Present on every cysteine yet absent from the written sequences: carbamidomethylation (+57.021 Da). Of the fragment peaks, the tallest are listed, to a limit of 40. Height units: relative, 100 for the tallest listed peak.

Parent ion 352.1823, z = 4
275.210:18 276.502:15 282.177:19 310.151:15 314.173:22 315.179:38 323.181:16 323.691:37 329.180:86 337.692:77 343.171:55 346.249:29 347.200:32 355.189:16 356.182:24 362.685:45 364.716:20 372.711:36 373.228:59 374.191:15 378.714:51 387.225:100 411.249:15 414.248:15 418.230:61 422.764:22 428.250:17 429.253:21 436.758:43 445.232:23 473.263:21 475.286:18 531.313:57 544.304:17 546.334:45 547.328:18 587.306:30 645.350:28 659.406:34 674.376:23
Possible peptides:
#1 RADPELHGFAHR: 90%
PTMs: none
Chemical formula: C61H92N22O17
Order not shown by the fragments: R1-D3, P4-L6, G8-R12
Peak annotations: 315.179 (a3), 343.171 (b3), 355.189 (y9 3+), 362.685 (y6 2+), 587.306 (y5)
Probable co-eluting peptide: TAHVHVVLAEAKK, 4+, precursor 351.46. Ions: 275.210 (y2), 310.151 (b3), 475.286 (y4), 645.350 (b6), 659.406 (y6)

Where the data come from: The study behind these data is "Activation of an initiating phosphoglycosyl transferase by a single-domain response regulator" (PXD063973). Species: Myxococcus xanthus DK 1622. Sample details: strain: DK1622 background; material: cells. Digestion enzyme: trypsin. The measurements used Orbitrap Exploris 480 as the mass spectrometer and HCD for fragmentation.